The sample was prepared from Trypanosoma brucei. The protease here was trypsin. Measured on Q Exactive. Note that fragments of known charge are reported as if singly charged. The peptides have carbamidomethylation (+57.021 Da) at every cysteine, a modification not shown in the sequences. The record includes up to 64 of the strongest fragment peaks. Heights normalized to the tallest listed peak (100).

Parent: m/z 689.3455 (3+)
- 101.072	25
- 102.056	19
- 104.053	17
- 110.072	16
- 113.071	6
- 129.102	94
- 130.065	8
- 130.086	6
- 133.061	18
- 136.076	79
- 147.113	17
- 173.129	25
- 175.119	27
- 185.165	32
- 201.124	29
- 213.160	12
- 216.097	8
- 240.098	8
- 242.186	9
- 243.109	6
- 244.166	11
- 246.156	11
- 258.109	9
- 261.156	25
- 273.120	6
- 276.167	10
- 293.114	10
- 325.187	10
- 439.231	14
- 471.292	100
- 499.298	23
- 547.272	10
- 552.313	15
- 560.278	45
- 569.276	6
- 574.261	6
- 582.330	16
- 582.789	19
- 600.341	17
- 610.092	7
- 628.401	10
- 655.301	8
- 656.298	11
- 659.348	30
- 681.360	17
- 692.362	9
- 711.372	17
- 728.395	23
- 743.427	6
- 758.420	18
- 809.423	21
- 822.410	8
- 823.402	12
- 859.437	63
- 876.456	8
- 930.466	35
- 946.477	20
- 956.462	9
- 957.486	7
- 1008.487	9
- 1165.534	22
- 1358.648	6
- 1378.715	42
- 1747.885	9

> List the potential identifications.
LKGTYETTNQAMQEPLNK (prob. 99%)

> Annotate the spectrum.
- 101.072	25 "imm(Q)"
- 102.056	19 "imm(E)"
- 104.053	17 "imm(M)"
- 110.072	16 "none"
- 113.071	6 "none"
- 129.102	94 "y1-H2O"
- 130.065	8 "none"
- 130.086	6 "y1-NH3"
- 133.061	18 "none"
- 136.076	79 "imm(Y)"
- 147.113	17 "y1"
- 173.129	25 "none"
- 175.119	27 "none"
- 185.165	32 "none"
- 201.124	29 "none"
- 213.160	12 "none"
- 216.097	8 "none"
- 240.098	8 "none"
- 242.186	9 "b2"
- 243.109	6 "none"
- 244.166	11 "none"
- 246.156	11 "none"
- 258.109	9 "none"
- 261.156	25 "y2"
- 273.120	6 "none"
- 276.167	10 "none"
- 293.114	10 "none"
- 325.187	10 "int. PLN"
- 439.231	14 "none"
- 471.292	100 "y4"
- 499.298	23 "none"
- 547.272	10 "none"
- 552.313	15 "none"
- 560.278	45 "b10-NH3(2+)"
- 569.276	6 "none"
- 574.261	6 "none"
- 582.330	16 "y5-H2O"
- 582.789	19 "none"
- 600.341	17 "y5"
- 610.092	7 "none"
- 628.401	10 "none"
- 655.301	8 "none"
- 656.298	11 "none"
- 659.348	30 "none"
- 681.360	17 "none"
- 692.362	9 "b6"
- 711.372	17 "y6-NH3"
- 728.395	23 "y6"
- 743.427	6 "none"
- 758.420	18 "none"
- 809.423	21 "none"
- 822.410	8 "none"
- 823.402	12 "none"
- 859.437	63 "y7"
- 876.456	8 "b8-H2O"
- 930.466	35 "y8"
- 946.477	20 "none"
- 956.462	9 "none"
- 957.486	7 "none"
- 1008.487	9 "b9"
- 1165.534	22 "none"
- 1358.648	6 "none"
- 1378.715	42 "none"
- 1747.885	9 "none"

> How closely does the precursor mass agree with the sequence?
Using the theoretical m/z of 689.3456, one obtains an error of -0.2 ppm.

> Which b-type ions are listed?
b2, b6 and b9.